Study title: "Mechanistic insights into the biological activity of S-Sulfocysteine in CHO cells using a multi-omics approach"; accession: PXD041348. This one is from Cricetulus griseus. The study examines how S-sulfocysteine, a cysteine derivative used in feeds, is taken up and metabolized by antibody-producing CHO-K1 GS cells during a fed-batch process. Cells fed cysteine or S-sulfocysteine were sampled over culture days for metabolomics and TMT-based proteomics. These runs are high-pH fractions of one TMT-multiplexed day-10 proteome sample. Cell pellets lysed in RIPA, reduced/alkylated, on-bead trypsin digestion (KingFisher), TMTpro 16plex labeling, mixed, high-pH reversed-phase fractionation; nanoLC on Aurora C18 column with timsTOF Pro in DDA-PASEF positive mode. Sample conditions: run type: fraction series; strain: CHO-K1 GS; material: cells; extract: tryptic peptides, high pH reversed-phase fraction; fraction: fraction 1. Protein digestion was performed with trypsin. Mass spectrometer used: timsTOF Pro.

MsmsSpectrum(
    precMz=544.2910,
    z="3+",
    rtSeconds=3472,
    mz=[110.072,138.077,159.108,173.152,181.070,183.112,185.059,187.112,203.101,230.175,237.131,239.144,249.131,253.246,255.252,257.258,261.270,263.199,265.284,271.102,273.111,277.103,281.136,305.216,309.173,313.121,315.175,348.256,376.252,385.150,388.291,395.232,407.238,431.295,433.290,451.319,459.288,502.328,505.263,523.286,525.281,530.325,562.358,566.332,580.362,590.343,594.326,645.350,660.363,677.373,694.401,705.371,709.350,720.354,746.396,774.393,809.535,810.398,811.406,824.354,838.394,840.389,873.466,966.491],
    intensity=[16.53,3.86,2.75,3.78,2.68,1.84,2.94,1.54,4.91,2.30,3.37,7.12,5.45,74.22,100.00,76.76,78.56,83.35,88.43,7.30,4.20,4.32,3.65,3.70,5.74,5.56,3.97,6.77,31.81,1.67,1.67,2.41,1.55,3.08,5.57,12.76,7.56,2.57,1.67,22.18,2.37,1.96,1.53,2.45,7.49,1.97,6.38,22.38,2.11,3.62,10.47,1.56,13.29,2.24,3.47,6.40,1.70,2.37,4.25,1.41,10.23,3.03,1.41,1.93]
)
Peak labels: y1 451.319 | y2 580.362 | y3 694.401 | b1 376.252 | b2 523.286 | b3 594.326 | b4 709.350 | b5 838.394 | y3-NH3 677.373 | b2-CH4SO 459.288 | b3-CH4SO 530.325 | b4-CH4SO 645.350 | b5-CH4SO 774.393 | b6-CH4SO 873.466 | a1 348.256 | a3 566.332 | a5 810.398 | cleaved tag 305.216
Proposed sequence: [TMTpro]-AM[Oxidation]ADEVNEK[TMTpro] (99%)
PTMs: a TMTpro tag on the N-terminus, oxidation on M2 and a TMTpro tag on K9 | Calculated monoisotopic mass: 1629.8529 Da | Precursor mass error: -1.1 ppm | Cleavages seen: 8 of 8 | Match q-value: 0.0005 | From protein: Caveolin (Cav1, A0A8C2MM44) | Species: Cricetulus griseus | Neutral mass: 1629.851 Da